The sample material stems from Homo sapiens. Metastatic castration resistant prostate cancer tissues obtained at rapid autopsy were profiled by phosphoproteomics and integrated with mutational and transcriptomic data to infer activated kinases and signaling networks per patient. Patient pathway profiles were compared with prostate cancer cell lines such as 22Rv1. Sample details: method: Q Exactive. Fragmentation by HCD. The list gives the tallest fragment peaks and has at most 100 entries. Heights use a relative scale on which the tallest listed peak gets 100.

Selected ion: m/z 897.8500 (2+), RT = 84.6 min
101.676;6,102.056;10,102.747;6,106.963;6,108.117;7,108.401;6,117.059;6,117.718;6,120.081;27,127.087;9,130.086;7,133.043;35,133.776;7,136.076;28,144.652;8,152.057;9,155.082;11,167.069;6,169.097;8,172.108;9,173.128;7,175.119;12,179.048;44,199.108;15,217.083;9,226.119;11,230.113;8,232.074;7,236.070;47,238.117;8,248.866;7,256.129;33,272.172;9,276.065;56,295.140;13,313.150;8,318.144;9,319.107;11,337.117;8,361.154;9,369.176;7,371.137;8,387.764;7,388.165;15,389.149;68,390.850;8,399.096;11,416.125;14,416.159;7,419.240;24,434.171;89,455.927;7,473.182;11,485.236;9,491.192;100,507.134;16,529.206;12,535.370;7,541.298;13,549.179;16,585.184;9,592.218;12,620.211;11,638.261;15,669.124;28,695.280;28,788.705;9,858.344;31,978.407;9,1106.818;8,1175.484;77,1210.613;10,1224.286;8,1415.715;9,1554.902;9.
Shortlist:
#1 C[Carbamidomethyl]DLC[Carbamidomethyl]APGYYGFGPTGC[Carbamidomethyl] (high)
Formula: C77H107N19O25S3 | Error: +0.4 ppm | Matched intensity: 68% | Organism: Homo sapiens | Precursor neutral mass: 1793.685 Da
Peak identities:
120.081: immonium F
127.087: internal-PG-CO
133.043: a1
136.076: immonium Y
155.082: internal-PG
169.097: internal-AP
179.048: y1
199.108: internal-PT
226.119: internal-APG
232.074: internal-C[Carbamidomethyl]A
236.070: y2
238.117: internal-GPT-H2O
256.129: internal-GPT
276.065: b2
313.150: internal-GPTG
318.144: internal-PGY
319.107: y3-H2O
337.117: y3
361.154: a3
371.137: b3-H2O
389.149: b3
416.159: y4-H2O
434.171: y4
473.182: y5-H2O
491.192: y5
549.179: b4
592.218: a5
620.211: b5
638.261: y6
695.280: y7
858.344: y8
1175.484: y11